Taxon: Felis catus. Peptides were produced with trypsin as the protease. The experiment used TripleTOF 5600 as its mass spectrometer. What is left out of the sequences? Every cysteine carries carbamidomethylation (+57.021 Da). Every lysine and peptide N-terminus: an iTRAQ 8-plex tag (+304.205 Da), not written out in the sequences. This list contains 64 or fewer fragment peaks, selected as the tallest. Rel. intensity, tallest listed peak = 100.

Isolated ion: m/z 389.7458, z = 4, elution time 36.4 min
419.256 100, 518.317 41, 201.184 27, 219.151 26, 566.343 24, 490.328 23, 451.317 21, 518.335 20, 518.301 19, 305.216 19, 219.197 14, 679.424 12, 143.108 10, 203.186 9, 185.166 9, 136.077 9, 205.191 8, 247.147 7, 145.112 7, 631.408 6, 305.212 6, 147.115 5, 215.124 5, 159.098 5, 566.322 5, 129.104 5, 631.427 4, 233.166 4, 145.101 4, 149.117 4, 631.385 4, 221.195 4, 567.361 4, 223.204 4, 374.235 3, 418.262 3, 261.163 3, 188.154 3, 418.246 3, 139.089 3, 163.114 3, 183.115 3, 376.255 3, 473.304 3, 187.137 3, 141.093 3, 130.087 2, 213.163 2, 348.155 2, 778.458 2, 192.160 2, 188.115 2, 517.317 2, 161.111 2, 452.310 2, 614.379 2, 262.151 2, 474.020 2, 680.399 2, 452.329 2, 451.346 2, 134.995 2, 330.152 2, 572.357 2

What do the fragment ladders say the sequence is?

The neutral mass calculated from the precursor m/z 389.7458 and charge 4+ is 1554.954 Da.

y ladder as read from the C-terminus, with water plus a proton (19.018) as the base:
y1 451.317: +432.299 = K(+304.21)
y2 566.343: +115.026 = D
y3 679.424: +113.081 = L/I
Last y -> MH+ (whole peptide): 876.54 = a gap of unknown composition

b series, read from the N-terminus, beginning at a proton (1.007):
b1 419.256: +418.249 = N with the terminal +304.21
b2 518.317: +99.061 = V
b3 631.408: +113.091 = L/I

Joining the ladders at b 631.408 and y 679.424: 246.14 = a gap, perhaps F + V

So far the sequence reads NVL<gap 246.14>LDK, with masses in place of the unread parts. Mass does not tell L from I, so L stands for either.

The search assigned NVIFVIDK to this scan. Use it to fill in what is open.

246.14: FV, 246.137 by calculation
Whole peptide: calculated 1554.959 Da, measured 1554.954.

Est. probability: 98%
Fragment annotation:
y1 451.32
y2 566.34
y3 679.42
b1 419.26
b2 518.32
b3 631.41
b3-NH3 614.38
a2 490.33
tag ion 305.21